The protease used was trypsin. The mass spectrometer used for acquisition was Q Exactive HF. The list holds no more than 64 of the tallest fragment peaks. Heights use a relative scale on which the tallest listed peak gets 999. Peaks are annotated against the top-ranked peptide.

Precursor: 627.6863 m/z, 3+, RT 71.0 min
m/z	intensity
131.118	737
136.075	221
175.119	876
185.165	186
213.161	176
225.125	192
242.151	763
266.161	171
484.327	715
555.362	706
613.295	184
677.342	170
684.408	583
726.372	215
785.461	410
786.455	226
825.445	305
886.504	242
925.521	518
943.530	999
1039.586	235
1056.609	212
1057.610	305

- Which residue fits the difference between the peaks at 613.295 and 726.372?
  gap=113.077; residue=leucine or isoleucine (L/I); residue mass=113.084

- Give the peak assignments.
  {"175.119": "y1 +R", "484.327": "y4 +PIV", "555.362": "y5 +A", "684.408": "y6 +E", "785.461": "y7 +T", "886.504": "y8 +T", "943.530": "y9 +G", "1056.609": "y10 +I", "242.151": "b2 +LQ", "613.295": "b7", "726.372": "b8 +L", "825.445": "b9 +V", "925.521": "y9-H2O", "1039.586": "y10-NH3", "225.125": "b2-NH3", "185.165": "internal LV-CO", "213.161": "internal LV"}

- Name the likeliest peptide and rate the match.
  LQAGGGELVIGTTEAPIVR 99%

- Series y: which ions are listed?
  y1, y4, y5, y6, y7, y8, y9 and y10.

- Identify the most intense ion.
  The peak at m/z 943.530 is the ion y9, which here means the last 9 residues (GTTEAPIVR), charge 1+.